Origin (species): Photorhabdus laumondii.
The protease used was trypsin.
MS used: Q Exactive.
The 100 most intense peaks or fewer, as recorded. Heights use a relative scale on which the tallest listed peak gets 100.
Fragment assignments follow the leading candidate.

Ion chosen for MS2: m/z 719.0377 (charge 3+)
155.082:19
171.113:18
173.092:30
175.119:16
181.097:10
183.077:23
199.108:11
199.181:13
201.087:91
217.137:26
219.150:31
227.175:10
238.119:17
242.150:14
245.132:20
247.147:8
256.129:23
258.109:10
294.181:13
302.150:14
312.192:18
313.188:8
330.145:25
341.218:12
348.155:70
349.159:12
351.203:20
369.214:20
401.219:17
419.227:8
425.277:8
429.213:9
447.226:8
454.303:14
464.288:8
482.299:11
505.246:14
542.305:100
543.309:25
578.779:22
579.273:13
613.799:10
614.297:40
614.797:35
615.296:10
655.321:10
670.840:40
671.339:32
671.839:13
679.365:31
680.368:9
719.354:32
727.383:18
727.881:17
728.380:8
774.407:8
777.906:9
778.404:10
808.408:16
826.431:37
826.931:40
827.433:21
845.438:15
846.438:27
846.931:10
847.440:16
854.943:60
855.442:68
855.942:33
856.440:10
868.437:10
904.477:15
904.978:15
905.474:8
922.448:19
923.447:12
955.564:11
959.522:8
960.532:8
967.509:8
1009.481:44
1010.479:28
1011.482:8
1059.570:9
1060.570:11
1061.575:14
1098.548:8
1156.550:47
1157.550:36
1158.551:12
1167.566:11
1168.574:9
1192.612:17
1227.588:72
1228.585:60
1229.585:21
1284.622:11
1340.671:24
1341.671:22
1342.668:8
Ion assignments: y(1) at 175.119, y(6) at 542.305, y(7) at 679.365, y(8) at 808.408, y(9) at 922.448, y(10) at 1009.481, y(10)^2+ at 505.246, y(11) at 1156.550, y(11)^2+ at 578.779, y(12) at 1227.588, y(12)^2+ at 614.297, y(13) at 1340.671, y(13)^2+ at 670.840, y(14)^2+ at 727.383, y(15)^2+ at 777.906, y(16)^2+ at 826.431, y(17)^2+ at 854.943, y(18)^2+ at 904.477, b(2) at 201.087, b(3) at 348.155, b(4) at 447.226, y(17)-NH3^2+ at 846.438, b(2)-H2O at 183.077, b(3)-H2O at 330.145, b(4)-H2O at 429.213, a(2) at 173.092, a(4) at 419.227, internal GP at 155.082, internal PT-CO at 171.113, internal PT-H2O at 181.097, internal PT at 199.108, internal LI-CO at 199.181, internal FV-CO at 219.150, internal LI at 227.175, internal GPT-H2O at 238.119, internal FV at 247.147, internal GPT at 256.129, internal PTL-H2O at 294.181, internal PTL at 312.192, internal GPTL at 369.214, internal FVGP at 401.219, internal PTLI at 425.277, b(3) isotope at 349.159, y(6) isotope at 543.309, y(11)^2+ isotope at 579.273, y(12)^2+ isotope at 614.797, y(12)^2+ 2nd isotope at 615.296, y(13)^2+ isotope at 671.339, y(13)^2+ 2nd isotope at 671.839, y(7) isotope at 680.368, y(14)^2+ isotope at 727.881, y(14)^2+ 2nd isotope at 728.380, y(15)^2+ isotope at 778.404, y(16)^2+ isotope at 826.931, y(16)^2+ 2nd isotope at 827.433, y(17)-NH3^2+ isotope at 846.931, y(17)-NH3^2+ 2nd isotope at 847.440, y(17)^2+ isotope at 855.442, y(17)^2+ 2nd isotope at 855.942, y(17)^2+ 3rd isotope at 856.440, y(18)^2+ isotope at 904.978, y(18)^2+ 2nd isotope at 905.474, y(9) isotope at 923.447, y(10) isotope at 1010.479, y(10) 2nd isotope at 1011.482, y(11) isotope at 1157.550, y(11) 2nd isotope at 1158.551, y(12) isotope at 1228.585, y(12) 2nd isotope at 1229.585, y(13) isotope at 1341.671, y(13) 2nd isotope at 1342.668
Candidates:
- EAFVGPTLIAFSNEHPGAAAR, 99%
Explained intensity: 83%; Bond coverage: 15 of 20; Stretches of unproven order: E1-A2, P16-A20